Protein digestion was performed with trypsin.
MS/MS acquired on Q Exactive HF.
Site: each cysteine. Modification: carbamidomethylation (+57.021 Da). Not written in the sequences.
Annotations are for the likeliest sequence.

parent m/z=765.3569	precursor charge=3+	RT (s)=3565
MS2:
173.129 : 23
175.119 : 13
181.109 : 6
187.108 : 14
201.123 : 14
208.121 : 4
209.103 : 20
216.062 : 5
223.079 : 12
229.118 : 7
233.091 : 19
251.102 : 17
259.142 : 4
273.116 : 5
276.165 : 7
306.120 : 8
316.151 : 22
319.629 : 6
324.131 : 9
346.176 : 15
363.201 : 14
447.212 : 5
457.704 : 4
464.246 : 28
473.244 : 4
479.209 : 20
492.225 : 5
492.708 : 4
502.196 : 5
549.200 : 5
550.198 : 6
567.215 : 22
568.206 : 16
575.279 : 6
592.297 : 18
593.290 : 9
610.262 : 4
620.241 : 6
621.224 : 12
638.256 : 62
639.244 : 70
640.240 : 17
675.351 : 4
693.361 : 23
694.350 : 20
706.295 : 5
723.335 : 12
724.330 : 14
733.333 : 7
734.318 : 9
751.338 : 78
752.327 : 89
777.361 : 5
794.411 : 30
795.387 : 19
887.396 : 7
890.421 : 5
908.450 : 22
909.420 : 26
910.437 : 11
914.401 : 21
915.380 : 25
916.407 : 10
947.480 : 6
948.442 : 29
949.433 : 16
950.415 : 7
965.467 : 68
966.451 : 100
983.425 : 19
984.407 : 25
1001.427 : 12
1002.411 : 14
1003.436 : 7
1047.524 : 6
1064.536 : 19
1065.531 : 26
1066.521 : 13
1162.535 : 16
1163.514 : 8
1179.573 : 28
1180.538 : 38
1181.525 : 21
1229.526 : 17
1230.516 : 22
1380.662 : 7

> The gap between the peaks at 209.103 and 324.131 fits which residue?
Between the peaks lies a gap of 115.028, matching aspartate (D), for which the residue mass is 115.027.

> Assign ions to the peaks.
y1 at 175.119 | y2 at 276.165 | y3 at 363.201 | y4 at 464.246 | y5 at 592.297 | y6 at 693.361 | y7 at 794.411 | y8 at 909.420 | y9 at 966.451 | y10 at 1065.531 | y11 at 1180.538 | y13 at 1380.662 | b2 at 209.103 | b3 at 324.131 | b5 at 567.215 | b6 at 638.256 | b6++ at 319.629 | b7 at 751.338 | b8 at 914.401 | b8++ at 457.704 | b9 at 1001.427 | b11 at 1229.526 | y2-NH3 at 259.142 | y3-NH3 at 346.176 | y4-NH3 at 447.212 | y5-NH3 at 575.279 | y6-H2O at 675.351 | y7-NH3 at 777.361 | y9-H2O at 948.442 | y9-NH3 at 949.433 | y10-H2O at 1047.524 | y11-H2O at 1162.535 | y11-NH3 at 1163.514 | b3-H2O at 306.120 | b5-H2O at 549.200 | b5-NH3 at 550.198 | b6-H2O at 620.241 | b6-NH3 at 621.224 | b7-H2O at 733.333 | b7-NH3 at 734.318 | b9-H2O at 983.425 | b9-NH3 at 984.407 | b9-NH3++ at 492.708 | a2 at 181.109 | a6 at 610.262 | internal SI-CO at 173.129 | internal SI at 201.123 | internal ID at 229.118 | internal YS-H2O at 233.091 | internal YS at 251.102 | internal SID at 316.151

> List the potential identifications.
HADQDAIYSIDVGDTTQTSTR (0.99)

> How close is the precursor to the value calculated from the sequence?
With a calculated m/z of 765.3559, the error comes to +1.3 ppm.

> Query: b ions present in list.
b2, b3, b5, b6, b7, b8, b9 and b11.

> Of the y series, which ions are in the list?
y1, y2, y3, y4, y5, y6, y7, y8, y9, y10, y11 and y13.